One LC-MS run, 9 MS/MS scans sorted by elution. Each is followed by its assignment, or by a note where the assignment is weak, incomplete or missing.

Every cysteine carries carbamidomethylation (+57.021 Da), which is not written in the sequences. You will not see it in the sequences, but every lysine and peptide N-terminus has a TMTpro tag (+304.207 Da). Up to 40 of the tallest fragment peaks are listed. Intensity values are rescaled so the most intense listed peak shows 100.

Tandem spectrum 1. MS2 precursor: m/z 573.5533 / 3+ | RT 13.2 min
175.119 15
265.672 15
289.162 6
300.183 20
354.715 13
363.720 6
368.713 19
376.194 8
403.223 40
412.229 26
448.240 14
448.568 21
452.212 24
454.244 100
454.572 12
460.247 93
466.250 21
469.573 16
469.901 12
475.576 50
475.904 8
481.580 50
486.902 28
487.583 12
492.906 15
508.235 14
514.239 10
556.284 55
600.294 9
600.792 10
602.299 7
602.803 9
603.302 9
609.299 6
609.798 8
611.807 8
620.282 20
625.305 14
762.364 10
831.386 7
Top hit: S[Phospho]RS[Phospho]HS[Phospho]PM[Oxidation]SNR (0.75) or anything else (0.25)
Peak identities:
ion	m/z
y5-CH4SO	556.284
y5	620.282
b2-H3PO4^2	265.672
y1	175.119
y3	376.194
y2	289.162

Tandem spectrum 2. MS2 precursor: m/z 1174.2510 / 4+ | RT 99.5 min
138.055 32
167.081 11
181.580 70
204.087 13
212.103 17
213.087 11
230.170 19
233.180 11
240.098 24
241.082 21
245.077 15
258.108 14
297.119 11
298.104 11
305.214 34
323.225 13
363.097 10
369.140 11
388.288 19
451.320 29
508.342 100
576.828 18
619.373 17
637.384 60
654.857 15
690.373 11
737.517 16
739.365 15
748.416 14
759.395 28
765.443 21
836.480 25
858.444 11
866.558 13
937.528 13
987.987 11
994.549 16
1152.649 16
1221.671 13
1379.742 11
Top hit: KEGGGDS[Phospho]SASS[Phospho]PTEEEQEQGEIGACS[Phospho]DEGTAQEGK (0.30) or KEGGGDS[Phospho]SAS[Phospho]S[Phospho]PTEEEQEQGEIGACSDEGTAQEGK (0.15) or KEGGGDS[Phospho]SASS[Phospho]PT[Phospho]EEEQEQGEIGACSDEGTAQEGK (0.15) or KEGGGDSS[Phospho]ASS[Phospho]PTEEEQEQGEIGACS[Phospho]DEGTAQEGK (0.10) or anything else (0.30)
These differ only in where the modification sits.
Peak identities for the leading candidate:
ion	m/z
y2	508.342
y3	637.384
intact tag	305.214
y1	451.320
y5	836.480
internal EQ-H2O	240.098
y4	765.443
b6^2	576.828
y3-H2O	619.373
b6	1152.649
y7	994.549
b1	737.517
b8-H3PO4^2	654.857
internal DE	245.077
b9^2	739.365
internal EQ	258.108
y4-NH3	748.416
b7-H3PO4	1221.671
b2	866.558
y6	937.528
b9-H3PO4	1379.742
b9-H3PO4^2	690.373

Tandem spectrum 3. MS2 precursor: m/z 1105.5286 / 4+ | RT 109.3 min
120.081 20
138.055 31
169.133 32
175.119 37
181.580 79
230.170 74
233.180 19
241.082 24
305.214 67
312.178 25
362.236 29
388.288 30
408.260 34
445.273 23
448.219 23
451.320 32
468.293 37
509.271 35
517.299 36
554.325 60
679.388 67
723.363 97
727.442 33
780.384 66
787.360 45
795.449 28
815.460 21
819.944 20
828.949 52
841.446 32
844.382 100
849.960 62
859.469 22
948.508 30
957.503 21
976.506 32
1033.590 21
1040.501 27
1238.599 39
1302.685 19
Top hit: GM[Oxidation]YDGPVFDLTTT[Phospho]PKGGT[Phospho]PAGSARGS[Phospho]PTRPNPPVR (0.30) or GM[Oxidation]YDGPVFDLTT[Phospho]T[Phospho]PKGGTPAGSARGS[Phospho]PTRPNPPVR (0.15) or GM[Oxidation]YDGPVFDLT[Phospho]TT[Phospho]PKGGTPAGSARGS[Phospho]PTRPNPPVR (0.15) or GM[Oxidation]YDGPVFDLT[Phospho]TTPKGGT[Phospho]PAGSARGS[Phospho]PTRPNPPVR (0.10) or anything else (0.30)
These differ only in where the modification sits.
Peak identities for the leading candidate:
ion	m/z
b5	844.382
b4-CH4SO	723.363
y6	679.388
intact tag	305.214
b5-CH4SO	780.384
y17-H3PO4^2	849.960
b4	787.360
b9-CH4SO	1238.599
y4	468.293
y1	175.119
y9^2	517.299
b2	509.271
b7-CH4SO	976.506
b1	362.236
b7	1040.501
b2-CH4SO	445.273
y9	1033.590
imm(F)	120.081

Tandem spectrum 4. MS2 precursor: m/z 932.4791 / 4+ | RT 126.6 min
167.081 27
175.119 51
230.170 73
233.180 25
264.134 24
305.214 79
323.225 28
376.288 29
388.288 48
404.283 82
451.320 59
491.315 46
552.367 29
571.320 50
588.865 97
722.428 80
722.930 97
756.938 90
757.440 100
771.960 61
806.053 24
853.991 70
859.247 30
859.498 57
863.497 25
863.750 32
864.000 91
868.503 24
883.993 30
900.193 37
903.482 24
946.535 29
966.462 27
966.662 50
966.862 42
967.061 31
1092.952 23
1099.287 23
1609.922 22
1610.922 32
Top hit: VSPSKS[Phospho]PSLSPS[Phospho]PPS[Phospho]PLEKTPLGER (0.35) or VSPSKS[Phospho]PSLS[Phospho]PSPPS[Phospho]PLEKTPLGER (0.30) or VSPS[Phospho]KSPSLSPS[Phospho]PPS[Phospho]PLEKTPLGER (0.05) or VSPSKS[Phospho]PS[Phospho]LSPSPPS[Phospho]PLEKTPLGER (0.05) or anything else (0.25)
These differ only in where the modification sits.
Peak identities for the leading candidate:
ion	m/z
y11-H3PO4^2 iso1	757.440
b6-H3PO4^2	588.865
y10^2 iso1	722.930
y11-H3PO4^2	756.938
b1	404.283
y10^2	722.428
intact tag	305.214
y13-H3PO4^2	853.991
y1	175.119
y5	571.320
b2	491.315
y12-H3PO4 iso1	1610.922
a1	376.288
y12-H3PO4	1609.922

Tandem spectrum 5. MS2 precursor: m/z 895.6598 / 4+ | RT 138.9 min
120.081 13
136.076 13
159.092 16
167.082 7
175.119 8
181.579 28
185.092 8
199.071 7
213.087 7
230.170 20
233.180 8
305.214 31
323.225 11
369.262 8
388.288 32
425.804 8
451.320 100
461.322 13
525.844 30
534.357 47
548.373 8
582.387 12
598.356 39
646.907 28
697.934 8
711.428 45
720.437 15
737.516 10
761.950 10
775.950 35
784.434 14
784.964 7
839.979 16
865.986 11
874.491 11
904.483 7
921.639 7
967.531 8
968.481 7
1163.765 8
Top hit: KIAELEEEQS[Phospho]QGS[Phospho]TTNS[Phospho]DWM[Oxidation]K (0.30) or KIAELEEEQS[Phospho]QGST[Phospho]TNS[Phospho]DWM[Oxidation]K (0.25) or KIAELEEEQS[Phospho]QGSTT[Phospho]NS[Phospho]DWM[Oxidation]K (0.20) or KIAELEEEQSQGS[Phospho]T[Phospho]TNS[Phospho]DWM[Oxidation]K (0.05) or anything else (0.20)
These differ only in where the modification sits.
Peak identities for the leading candidate:
ion	m/z
y1	451.320
y2-CH4SO	534.357
b7^2	711.428
y2	598.356
b8^2	775.950
intact tag	305.214
b4^2	525.844
b6^2	646.907
imm(W)	159.092
b9^2	839.979
y3-CH4SO	720.437
y3	784.434
b3^2	461.322
b5^2	582.387
b10-H3PO4^2	874.491
b1	737.516
b5	1163.765
b2^2	425.804
b1^2	369.262
y5-H3PO4	968.481
b3	921.639

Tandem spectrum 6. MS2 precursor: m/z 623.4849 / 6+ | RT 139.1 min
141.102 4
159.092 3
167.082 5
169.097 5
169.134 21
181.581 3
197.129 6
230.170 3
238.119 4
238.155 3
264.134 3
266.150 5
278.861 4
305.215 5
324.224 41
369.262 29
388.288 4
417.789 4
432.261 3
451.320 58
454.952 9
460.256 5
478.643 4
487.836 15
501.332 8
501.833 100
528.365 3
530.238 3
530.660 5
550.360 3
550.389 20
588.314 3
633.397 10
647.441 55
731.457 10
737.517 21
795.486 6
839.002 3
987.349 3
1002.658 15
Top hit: KPPAPPS[Phospho]PVQSQS[Phospho]PSTNWS[Phospho]PAVPVK (0.50) or KPPAPPS[Phospho]PVQSQSPS[Phospho]TNWS[Phospho]PAVPVK (0.15) or KPPAPPS[Phospho]PVQSQSPST[Phospho]NWS[Phospho]PAVPVK (0.10) or anything else (0.25)
These differ only in where the modification sits.
Peak identities for the leading candidate:
ion	m/z
b4^2	501.833
y1	451.320
y3	647.441
y3^2	324.224
b1^2	369.262
b1	737.517
internal PV-CO	169.134
y2	550.389
b4	1002.658
b9-H3PO4^2	731.457
b7-H3PO4^2	633.397
internal PV	197.129
b10-H3PO4^2	795.486
intact tag	305.215
internal PPA	266.150
internal PA	169.097
internal PPAPP	460.256
internal PA-CO	141.102
b2^2	417.789
imm(W)	159.092
b5^2	550.360
b11-H3PO4^2	839.002

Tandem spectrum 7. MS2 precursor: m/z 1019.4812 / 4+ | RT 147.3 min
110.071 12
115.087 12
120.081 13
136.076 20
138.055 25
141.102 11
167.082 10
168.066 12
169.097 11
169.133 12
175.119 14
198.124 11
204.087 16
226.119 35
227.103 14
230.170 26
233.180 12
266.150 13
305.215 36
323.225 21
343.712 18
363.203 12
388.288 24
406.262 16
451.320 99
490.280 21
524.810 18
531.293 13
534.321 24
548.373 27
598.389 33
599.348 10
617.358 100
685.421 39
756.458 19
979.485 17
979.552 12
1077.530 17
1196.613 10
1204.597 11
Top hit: TQT[Phospho]PPVS[Phospho]PAPQPTEERLPSS[Phospho]PVYEDAASFK (0.50) or TQT[Phospho]PPVS[Phospho]PAPQPTEERLPS[Phospho]SPVYEDAASFK (0.10) or TQT[Phospho]PPVS[Phospho]PAPQPTEERLPSSPVY[Phospho]EDAASFK (0.10) or TQT[Phospho]PPVS[Phospho]PAPQPT[Phospho]EERLPSSPVYEDAASFK (0.10) or anything else (0.20)
These differ only in where the modification sits.
Peak identities for the leading candidate:
ion	m/z
b3-H3PO4	617.358
y1	451.320
y3	685.421
intact tag	305.215
internal PQ	226.119
y2	598.389
b2	534.321
imm(Y)	136.076
y4	756.458
b7-H3PO4	1077.530
b1	406.262
imm(F)	120.081
internal PAP	266.150
internal PQ-CO	198.124
internal PA	169.097
internal PA-CO	141.102

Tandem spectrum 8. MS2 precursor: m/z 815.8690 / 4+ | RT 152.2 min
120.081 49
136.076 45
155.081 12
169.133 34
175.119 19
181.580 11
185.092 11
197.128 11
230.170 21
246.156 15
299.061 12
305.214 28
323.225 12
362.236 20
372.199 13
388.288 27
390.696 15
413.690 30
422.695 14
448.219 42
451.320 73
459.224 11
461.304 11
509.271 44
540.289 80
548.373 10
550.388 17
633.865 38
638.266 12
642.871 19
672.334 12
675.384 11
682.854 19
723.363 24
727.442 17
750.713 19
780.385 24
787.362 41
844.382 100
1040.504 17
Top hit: GM[Oxidation]YDGPVFDLTTT[Phospho]PKGGT[Phospho]PAGS[Phospho]AR (0.45) or GM[Oxidation]YDGPVFDLT[Phospho]TTPKGGT[Phospho]PAGS[Phospho]AR (0.10) or GM[Oxidation]YDGPVFDLTT[Phospho]TPKGGT[Phospho]PAGS[Phospho]AR (0.10) or GM[Oxidation]YDGPVFDLT[Phospho]TT[Phospho]PKGGTPAGS[Phospho]AR (0.10) or anything else (0.25)
These differ only in where the modification sits.
Peak identities for the leading candidate:
ion	m/z
b5	844.382
y6-H3PO4	540.289
imm(F)	120.081
imm(Y)	136.076
b2	509.271
b4	787.362
internal PV-CO	169.133
intact tag	305.214
b4-CH4SO	723.363
b5-CH4SO	780.385
b1	362.236
y11-H3PO4^2	682.854
y1	175.119
b7	1040.504
y2	246.156
y4-H3PO4	372.199
internal GP	155.081
y6	638.266
b3	672.334
internal PV	197.128
internal PVFD	459.224

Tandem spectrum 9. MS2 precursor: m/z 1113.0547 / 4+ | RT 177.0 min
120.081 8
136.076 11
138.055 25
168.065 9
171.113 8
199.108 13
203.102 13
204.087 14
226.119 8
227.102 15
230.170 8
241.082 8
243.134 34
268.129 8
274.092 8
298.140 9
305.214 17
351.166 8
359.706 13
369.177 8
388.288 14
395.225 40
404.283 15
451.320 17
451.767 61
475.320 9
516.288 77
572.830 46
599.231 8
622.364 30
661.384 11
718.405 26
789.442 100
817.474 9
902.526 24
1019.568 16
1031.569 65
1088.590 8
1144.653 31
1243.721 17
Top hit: VAGEGALELVLEAAGAPTSTAAPEAGEDEGPPS[Phospho]PGKTEPS via the M+1 peak (0.85) or anything else (0.15)
Peak identities:
ion	m/z
b6	789.442
b8	1031.569
b9	1144.653
b5	718.405
b7	902.526
b10	1243.721
intact tag	305.214
y7	1019.568
b1	404.283
y2	203.102
b4	661.384
internal APE	298.140
b2	475.320
internal PGKTE	817.474
y8-H3PO4	1088.590
internal GAP	226.119
internal AAPE	369.177
internal PEAGED	599.231

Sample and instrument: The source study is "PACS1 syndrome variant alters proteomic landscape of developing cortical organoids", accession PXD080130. The sample derives from Homo sapiens. Conditions of this sample: material: cortical organoids. Peptides were produced with trypsin as the protease. Fragmentation was carried out by HCD, with Orbitrap Fusion Lumos as the instrument.